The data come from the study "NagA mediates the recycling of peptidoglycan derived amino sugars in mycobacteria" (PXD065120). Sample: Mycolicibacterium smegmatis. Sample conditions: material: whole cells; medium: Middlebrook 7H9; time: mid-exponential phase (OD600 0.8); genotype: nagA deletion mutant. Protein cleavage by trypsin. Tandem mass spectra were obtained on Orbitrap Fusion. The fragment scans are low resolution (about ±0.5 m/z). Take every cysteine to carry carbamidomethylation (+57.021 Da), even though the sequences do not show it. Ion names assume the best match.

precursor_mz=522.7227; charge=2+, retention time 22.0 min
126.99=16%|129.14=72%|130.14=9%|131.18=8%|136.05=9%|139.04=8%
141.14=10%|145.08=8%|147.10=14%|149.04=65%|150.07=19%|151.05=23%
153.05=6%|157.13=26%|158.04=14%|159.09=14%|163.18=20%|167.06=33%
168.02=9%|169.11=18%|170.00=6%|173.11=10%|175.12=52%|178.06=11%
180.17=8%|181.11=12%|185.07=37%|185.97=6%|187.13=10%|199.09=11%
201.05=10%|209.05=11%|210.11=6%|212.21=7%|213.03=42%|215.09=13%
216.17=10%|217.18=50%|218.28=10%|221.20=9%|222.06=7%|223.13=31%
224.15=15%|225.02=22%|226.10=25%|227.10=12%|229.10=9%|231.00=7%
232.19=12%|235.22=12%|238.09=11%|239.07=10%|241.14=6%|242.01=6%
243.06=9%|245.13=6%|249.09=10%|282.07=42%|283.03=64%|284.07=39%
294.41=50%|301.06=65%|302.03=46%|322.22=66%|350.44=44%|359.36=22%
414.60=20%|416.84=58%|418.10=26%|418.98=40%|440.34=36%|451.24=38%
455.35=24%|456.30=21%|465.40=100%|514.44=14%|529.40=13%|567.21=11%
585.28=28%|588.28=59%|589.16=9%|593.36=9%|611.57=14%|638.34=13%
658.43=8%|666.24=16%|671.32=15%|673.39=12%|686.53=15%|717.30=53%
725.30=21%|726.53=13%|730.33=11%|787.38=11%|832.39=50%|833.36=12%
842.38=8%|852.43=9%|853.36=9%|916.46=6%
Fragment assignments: y(1) = 175.12, y(2) = 322.22, y(3) = 451.24, y(4) = 588.28, y(5) = 717.30, y(5)^2+ = 359.36, y(6) = 832.39, y(6)^2+ = 416.84, y(7)^2+ = 465.40, b(2) = 213.03, y(1)-18 = 157.13, a(2) = 185.07, y(4) 13C = 589.16, y(6) 13C = 833.36
Candidate: DPDEHEFR (prob. 0.99)
Modified residues: none
Formula: C44H61N13O17
Error: +0.0 ppm
Bonds covered: 7 of 7
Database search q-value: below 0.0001
Protein's organism: Mycolicibacterium smegmatis
Neutral mass: 1043.431 Da
Stretches of unproven order: none